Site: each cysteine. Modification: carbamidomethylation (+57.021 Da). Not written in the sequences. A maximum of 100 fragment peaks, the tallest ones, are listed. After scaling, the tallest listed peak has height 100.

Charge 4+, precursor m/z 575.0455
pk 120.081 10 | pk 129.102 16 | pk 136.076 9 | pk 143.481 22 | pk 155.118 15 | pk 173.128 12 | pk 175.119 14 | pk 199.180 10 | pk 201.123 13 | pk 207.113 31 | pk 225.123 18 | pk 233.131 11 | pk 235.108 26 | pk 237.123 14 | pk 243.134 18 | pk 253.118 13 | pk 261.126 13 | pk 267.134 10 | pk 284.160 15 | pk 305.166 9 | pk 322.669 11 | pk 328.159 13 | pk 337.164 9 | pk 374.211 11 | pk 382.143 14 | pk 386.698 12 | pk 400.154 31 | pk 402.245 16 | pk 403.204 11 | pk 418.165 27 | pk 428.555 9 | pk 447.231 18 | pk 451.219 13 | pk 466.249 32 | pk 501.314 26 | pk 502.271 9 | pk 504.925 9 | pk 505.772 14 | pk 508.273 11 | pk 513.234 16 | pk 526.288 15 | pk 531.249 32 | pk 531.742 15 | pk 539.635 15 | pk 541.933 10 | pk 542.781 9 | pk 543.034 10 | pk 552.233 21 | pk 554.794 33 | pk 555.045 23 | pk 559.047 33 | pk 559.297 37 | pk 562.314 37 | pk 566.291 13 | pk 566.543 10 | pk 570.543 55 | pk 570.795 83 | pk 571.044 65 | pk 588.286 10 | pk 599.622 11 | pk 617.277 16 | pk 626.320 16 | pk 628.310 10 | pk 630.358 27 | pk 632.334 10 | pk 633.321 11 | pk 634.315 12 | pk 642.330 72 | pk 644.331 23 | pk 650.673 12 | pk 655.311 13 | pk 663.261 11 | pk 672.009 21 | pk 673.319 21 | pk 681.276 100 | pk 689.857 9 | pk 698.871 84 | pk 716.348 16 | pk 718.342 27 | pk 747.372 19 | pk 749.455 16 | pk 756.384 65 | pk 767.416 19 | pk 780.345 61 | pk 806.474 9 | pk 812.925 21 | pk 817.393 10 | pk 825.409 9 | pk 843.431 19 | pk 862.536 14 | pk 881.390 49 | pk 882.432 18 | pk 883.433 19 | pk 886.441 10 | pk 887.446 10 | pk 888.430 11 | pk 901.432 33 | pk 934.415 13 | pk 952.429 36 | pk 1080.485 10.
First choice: (+26)-EKIEM(ox)LDLCLKDHEVNIR (80%)
Ions assigned: 175.12 is y1; 402.25 is y3; 501.31 is y4; 630.36 is y5; 767.42 is y6; 505.77 is y8^2+; 562.31 is y9^2+; 642.33 is y10^2+; 428.56 is y10^3+; 698.87 is y11^2+; 466.25 is y11^3+; 756.38 is y12^2+; 812.93 is y13^2+; 886.44 is y14^2+; 634.32 is y15^3+; 672.01 is y16^3+; 284.16 is b2; 526.29 is b4; 673.32 is b5; 337.16 is b5^2+; 901.43 is b7; 451.22 is b7^2+; 599.62 is b14^3+; 633.32 is y10-18^2+; 747.37 is y12-18^2+; 267.13 is b2-17; 508.27 is b4-18; 655.31 is b5-18; 328.16 is b5-18^2+; 825.41 is b13-18^2+; 559.05 is prec-64^4+; 570.54 is prec-18^4+; 570.80 is prec-17^4+; 225.12 is internal-IE-18; 233.13 is internal-M(ox)L-28; 243.13 is internal-IE; 261.13 is internal-M(ox)L; 559.30 is prec-64^4+ iso1; 571.04 is prec-17^4+ iso1

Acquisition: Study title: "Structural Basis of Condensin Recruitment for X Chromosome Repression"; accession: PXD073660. Sample species: Caenorhabditis elegans. Sample conditions: treatment: BS3 cross-linking; dose: 0.5 mM BS3; extract: in-gel trypsin digest of cross-linked bands. Proteolysis: trypsin. Which instrument? Orbitrap Ascend.